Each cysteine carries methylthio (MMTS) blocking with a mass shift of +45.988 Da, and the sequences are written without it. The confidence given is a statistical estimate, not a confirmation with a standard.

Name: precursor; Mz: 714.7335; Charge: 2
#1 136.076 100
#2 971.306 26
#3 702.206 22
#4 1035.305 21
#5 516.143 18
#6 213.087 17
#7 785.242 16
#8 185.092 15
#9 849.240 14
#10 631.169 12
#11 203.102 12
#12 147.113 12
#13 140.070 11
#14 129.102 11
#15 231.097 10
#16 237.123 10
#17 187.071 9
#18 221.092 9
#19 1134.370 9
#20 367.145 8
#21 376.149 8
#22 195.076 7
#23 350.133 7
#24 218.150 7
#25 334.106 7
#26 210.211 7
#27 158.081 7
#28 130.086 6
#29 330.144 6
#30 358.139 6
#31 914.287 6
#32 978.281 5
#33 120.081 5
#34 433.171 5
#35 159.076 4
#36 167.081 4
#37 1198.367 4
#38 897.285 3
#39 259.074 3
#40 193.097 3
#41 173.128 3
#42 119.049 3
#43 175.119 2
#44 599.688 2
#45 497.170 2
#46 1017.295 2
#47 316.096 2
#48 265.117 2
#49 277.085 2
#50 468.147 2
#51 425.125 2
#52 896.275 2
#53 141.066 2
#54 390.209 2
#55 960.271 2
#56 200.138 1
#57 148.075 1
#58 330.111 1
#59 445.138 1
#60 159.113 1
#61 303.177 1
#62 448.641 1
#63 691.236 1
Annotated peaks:
mz,ion
147.113,y1
218.150,y2
367.145,y3
516.143,y4
631.169,y5
702.206,y6
849.240,y7
425.125,y7^2
978.281,y8
1035.305,y9
1198.367,y10
599.688,y10^2
231.097,b2
129.102,y1-H2O
130.086,y1-NH3
200.138,y2-H2O
785.242,y7-CH4SO
914.287,y8-CH4SO
960.271,y8-H2O
971.306,y9-CH4SO
1017.295,y9-H2O
1134.370,y10-CH4SO
213.087,b2-H2O
376.149,b3-H2O
433.171,b4-H2O
203.102,a2
159.076,internal GE-CO
187.071,internal GE
193.097,internal YG-CO
221.092,internal YG
237.123,internal TY-CO
259.074,internal EM(ox)-H2O
265.117,internal TY
277.085,internal EM(ox)
316.096,internal GEM(ox)-H2O
334.106,internal GEM(ox)
350.133,internal YGE
497.170,internal YGEM(ox)
136.076,immonium Y
Ranking:
1) ETYGEM(ox)ADCCAK [very high, 99%]
Modified residues: oxidation on M6; Precursor error: -0.8 ppm; Intensity explained: 82%; Source protein: Albumin (ALB, P02768); Taxon: Homo sapiens

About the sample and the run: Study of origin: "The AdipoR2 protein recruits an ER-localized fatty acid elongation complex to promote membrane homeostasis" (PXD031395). Species in the dataset: Caenorhabditis elegans and Homo sapiens. Recorded for this sample: strain: HEK293; material: cells; genotype: HA::AdipoR2 stable expression; extract: anti-HA immunoprecipitate; method: Q Exactive HF, HCD. Protease used: trypsin. The spectra were recorded with HCD fragmentation.